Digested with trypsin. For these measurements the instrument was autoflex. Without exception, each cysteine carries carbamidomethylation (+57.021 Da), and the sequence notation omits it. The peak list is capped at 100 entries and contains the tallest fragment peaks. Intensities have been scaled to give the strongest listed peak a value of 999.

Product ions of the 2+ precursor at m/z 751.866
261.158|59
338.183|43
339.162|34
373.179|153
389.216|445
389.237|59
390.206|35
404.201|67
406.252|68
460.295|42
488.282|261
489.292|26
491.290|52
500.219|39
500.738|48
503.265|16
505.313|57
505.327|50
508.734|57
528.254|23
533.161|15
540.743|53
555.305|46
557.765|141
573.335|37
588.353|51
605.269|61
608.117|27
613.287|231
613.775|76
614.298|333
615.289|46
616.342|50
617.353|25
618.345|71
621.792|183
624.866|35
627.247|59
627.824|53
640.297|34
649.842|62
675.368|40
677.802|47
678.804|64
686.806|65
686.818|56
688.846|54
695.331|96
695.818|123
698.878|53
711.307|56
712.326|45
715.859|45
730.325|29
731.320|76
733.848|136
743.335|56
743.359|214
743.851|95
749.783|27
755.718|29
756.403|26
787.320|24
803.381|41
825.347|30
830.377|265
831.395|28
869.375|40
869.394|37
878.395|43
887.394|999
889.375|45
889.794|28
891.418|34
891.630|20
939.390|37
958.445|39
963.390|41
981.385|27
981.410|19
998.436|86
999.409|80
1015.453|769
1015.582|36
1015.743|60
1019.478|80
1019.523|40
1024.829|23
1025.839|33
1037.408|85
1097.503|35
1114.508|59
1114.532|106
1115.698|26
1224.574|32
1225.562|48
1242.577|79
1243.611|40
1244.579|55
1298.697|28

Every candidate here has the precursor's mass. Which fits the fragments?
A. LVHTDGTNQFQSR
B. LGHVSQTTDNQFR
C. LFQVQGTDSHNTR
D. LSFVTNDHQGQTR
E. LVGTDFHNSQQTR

Choice C, LFQVQGTDSHNTR. How many b and y ions does each candidate match? 2 for A, 1 for B, 13 for C, 2 for D and 2 for E.

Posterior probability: 99%
Explained peaks: 390.21: y3 +NTR, 614.30: y5 +SH, 830.38: y7 +TD, 887.39: y8 +G, 1015.45: y9 +Q, 557.77: y10++ +V, 1242.58: y11 +Q, 621.79: y11++, 695.33: y12++ +F, 261.16: b2 +LF, 389.22: b3 +Q, 488.28: b4 +V, 616.34: b5 +Q, 373.18: y3-NH3, 711.31: y6-H2O, 998.44: y9-NH3, 1097.50: y10-NH3, 1224.57: y11-H2O, 1225.56: y11-NH3, 686.82: y12-NH3++, 756.40: b7-H2O, 743.36: precursor-NH3++